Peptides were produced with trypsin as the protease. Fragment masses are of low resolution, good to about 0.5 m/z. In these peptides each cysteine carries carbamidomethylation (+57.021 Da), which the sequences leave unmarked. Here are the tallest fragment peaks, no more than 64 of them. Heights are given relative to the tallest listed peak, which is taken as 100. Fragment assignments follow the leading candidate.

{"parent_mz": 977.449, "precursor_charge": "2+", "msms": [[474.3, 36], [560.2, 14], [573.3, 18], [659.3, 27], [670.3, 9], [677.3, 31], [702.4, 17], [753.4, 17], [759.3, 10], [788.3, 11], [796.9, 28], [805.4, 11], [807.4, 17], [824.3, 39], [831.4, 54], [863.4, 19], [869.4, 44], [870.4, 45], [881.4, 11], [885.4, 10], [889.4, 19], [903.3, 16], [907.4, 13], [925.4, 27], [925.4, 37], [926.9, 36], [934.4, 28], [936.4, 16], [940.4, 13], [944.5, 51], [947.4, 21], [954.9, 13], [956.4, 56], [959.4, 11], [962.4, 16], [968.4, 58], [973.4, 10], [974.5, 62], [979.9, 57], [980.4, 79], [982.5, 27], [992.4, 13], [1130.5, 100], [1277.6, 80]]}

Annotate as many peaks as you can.
474.3 is y4 | 573.3 is y5 +V | 702.4 is y6 +E | 831.4 is y7 +E | 944.5 is y8 +I | 1130.5 is y10 +GE | 1277.6 is y11 +F | 753.4 is y12^2 +K(succ) | 870.4 is y14^2 +FS | 677.3 is b5 | 824.3 is b6 +F | 881.4 is b7 +G | 805.4 is b13^2 | 659.3 is b5-H2O | 807.4 is b6-NH3 | 863.4 is b7-H2O | 992.4 is b8-H2O | 982.5 is a8 | 968.4 is p-H2O^2

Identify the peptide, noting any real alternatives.
VDFSK(succ)FGEIEEVELGR (90%)

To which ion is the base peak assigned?
The peak at m/z 1130.5 is y10: the last 10 residues (GEIEEVELGR), charge 1+.